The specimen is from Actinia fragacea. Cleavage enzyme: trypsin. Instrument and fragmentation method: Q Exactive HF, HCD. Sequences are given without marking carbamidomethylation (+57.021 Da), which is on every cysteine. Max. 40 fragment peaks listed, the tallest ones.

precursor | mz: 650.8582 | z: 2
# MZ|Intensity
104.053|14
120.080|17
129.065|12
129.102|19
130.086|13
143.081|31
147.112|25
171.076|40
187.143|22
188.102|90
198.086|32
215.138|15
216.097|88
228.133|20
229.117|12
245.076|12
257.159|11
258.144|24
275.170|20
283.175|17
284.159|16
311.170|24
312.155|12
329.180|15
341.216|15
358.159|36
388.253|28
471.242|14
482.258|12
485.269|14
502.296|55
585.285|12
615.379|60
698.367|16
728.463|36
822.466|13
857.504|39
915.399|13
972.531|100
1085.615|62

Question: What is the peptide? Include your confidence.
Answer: NTLDEILNLQK (prob. 99%)

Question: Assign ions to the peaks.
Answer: 147.112 y1, 275.170 y2, 388.253 y3, 502.296 y4, 615.379 y5, 728.463 y6, 857.504 y7, 972.531 y8, 1085.615 y9, 216.097 b2, 329.180 b3, 129.102 y1-H2O, 130.086 y1-NH3, 257.159 y2-H2O, 258.144 y2-NH3, 485.269 y4-NH3, 198.086 b2-H2O, 311.170 b3-H2O, 312.155 b3-NH3, 188.102 a2, 187.143 internal TL-CO, 215.138 internal TL, 228.133 internal LN, 229.117 internal LD, 245.076 internal DE, 341.216 internal ILN, 358.159 internal LDE, 471.242 internal LDEI

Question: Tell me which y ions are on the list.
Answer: y1, y2, y3, y4, y5, y6, y7, y8 and y9.